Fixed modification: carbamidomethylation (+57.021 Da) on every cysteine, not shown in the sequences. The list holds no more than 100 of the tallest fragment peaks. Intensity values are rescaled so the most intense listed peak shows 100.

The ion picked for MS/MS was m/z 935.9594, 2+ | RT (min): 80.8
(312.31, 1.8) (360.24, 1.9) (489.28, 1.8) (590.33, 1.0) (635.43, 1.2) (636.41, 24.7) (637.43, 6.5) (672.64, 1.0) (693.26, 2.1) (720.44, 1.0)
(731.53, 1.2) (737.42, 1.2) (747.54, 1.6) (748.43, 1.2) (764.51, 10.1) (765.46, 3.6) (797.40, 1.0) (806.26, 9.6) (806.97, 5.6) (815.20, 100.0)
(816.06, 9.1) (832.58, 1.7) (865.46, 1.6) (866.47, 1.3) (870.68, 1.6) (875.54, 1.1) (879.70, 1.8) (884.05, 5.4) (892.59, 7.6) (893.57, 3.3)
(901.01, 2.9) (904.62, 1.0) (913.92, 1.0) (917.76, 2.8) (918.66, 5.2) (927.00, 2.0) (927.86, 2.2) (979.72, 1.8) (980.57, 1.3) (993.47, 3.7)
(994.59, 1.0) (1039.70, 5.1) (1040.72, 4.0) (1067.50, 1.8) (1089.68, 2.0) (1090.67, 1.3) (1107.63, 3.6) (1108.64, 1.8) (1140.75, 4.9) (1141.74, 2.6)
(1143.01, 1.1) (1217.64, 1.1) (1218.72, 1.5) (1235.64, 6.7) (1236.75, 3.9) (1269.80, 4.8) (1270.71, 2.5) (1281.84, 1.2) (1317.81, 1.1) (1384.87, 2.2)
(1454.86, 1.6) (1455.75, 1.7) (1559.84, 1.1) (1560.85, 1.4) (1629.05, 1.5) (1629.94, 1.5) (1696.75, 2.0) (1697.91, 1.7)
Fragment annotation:
815.20  y13^2
636.41  y5
764.51  y6
806.26  y13-H2O^2
892.59  y7
1235.64  b10
637.43  y5 13C
1039.70  y8
1140.75  y9
1269.80  y10
1040.72  y8 13C
1236.75  b10 13C
1107.63  b9
765.46  y6 13C
893.57  y7 13C
1141.74  y9 13C
1270.71  y10 13C
1384.87  y11
1108.64  b9 13C
1559.84  b13
Candidates, best first:
#1 LEPFDETFQQPNIHR	99%
Chemical formula: C84H123N23O26; Precursor mass error: +1.8 ppm; Intensity explained: 69%

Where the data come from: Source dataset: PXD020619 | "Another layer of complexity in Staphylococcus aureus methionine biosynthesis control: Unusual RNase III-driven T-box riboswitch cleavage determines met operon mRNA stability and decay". The origin of the sample is Staphylococcus aureus subsp. aureus str. Newman. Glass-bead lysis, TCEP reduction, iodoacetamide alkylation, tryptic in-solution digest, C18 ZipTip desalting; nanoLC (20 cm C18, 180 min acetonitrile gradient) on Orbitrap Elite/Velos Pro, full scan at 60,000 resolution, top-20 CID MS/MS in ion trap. Recorded for this sample: strain: Newman; material: cells; medium: chemically defined medium without methionine; treatment: methionine addition after methionine deprivation; dose: 10 mM methionine; time: 240 min after methionine addition; method: Orbitrap Elite, label-free. Protein digestion was performed with trypsin. Fragmented by CID. The fragment scans are low resolution (about ±0.5 m/z).